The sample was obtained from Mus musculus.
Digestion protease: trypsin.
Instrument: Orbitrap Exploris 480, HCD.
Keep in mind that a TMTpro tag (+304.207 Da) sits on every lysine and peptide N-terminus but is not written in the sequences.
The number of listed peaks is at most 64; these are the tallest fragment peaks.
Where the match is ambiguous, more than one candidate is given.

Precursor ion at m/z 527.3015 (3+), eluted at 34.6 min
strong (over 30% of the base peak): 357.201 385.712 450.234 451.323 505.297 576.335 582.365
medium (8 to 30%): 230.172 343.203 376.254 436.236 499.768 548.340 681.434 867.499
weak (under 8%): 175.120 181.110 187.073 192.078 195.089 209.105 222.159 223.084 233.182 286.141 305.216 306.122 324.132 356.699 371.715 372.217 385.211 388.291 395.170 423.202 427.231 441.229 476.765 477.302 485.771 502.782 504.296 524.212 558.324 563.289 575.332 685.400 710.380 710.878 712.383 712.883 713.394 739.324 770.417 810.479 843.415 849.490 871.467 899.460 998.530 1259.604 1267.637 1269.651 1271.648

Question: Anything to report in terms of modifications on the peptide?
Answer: None to report.

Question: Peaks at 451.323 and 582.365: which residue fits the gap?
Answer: Delta = 131.042; match: methionine (M) (residue mass 131.040).

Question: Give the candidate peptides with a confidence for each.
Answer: AEAHGEVMK
Assignment confidence: 99%
Other contenders: none

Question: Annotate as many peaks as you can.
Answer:
576.34,b3
450.23,b6++
505.30,b2
385.71,b5++
582.37,y2
357.20,b4++
451.32,y1
867.50,y5
681.43,y3
548.34,a3
376.25,b1
499.77,b7++
305.22,intact tag
477.30,a2
899.46,b6
713.39,b4
810.48,y4
209.11,internal-AH
195.09,internal-HG
502.78,y6++
324.13,internal-HGE
187.07,internal-GE
181.11,internal-AH-CO
423.20,internal-HGEV
395.17,internal-EAHG
770.42,b5
685.40,a4
871.47,a6
306.12,internal-HGE-H2O
998.53,b7
849.49,y5-H2O
441.23,b6-H2O++
286.14,internal-GEV
558.32,b3-H2O

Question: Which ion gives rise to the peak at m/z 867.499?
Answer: m/z: 867.499 | Ion: y5 | Description: the last 5 residues (GEVMK), charge 1+

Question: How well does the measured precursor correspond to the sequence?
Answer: A theoretical m/z of 527.2968 puts the error at +9.0 ppm.